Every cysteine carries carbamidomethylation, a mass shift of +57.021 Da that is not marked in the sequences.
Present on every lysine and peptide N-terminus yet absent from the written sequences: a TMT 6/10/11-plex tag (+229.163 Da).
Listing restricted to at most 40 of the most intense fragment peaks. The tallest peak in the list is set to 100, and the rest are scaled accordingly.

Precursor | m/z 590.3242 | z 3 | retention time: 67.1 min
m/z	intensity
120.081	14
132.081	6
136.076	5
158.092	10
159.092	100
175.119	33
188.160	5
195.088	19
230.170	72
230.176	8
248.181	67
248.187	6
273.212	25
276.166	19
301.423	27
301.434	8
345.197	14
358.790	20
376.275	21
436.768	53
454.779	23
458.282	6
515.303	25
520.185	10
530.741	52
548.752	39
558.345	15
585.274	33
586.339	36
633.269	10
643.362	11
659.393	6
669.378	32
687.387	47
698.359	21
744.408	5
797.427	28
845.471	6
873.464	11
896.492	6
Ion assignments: 158.092: y1-NH3+; 159.092: immonium W; 175.119: y1+; 195.088: int. GH; 230.170: cleaved tag; 345.197: b1+; 458.282: b2+; 515.303: b3+; 558.345: a4+; 585.274: y5+; 586.339: b4+; 659.393: a5+; 669.378: b5-H2O+; 687.387: b5+; 698.359: y6+; 797.427: y7+; 845.471: a6+; 873.464: b6+; 896.492: y8+
Hits:
#1 DLGATWVVLGHSER	99%
Formula: C76[13C]4H126N21[15N]O23 | Theoretical neutral mass: 1767.9471 Da | Explained intensity: 54% | Backbone bonds with an ion: 10 of 13 | Protein's organism: Mus musculus

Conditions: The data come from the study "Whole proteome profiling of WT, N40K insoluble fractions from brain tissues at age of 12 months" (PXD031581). Sample origin: Mus musculus. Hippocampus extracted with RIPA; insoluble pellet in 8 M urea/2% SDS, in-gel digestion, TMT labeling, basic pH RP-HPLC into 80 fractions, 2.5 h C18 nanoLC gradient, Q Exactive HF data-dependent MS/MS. For digestion, trypsin was used. The measurements used Q Exactive HF as the mass spectrometer and HCD for fragmentation.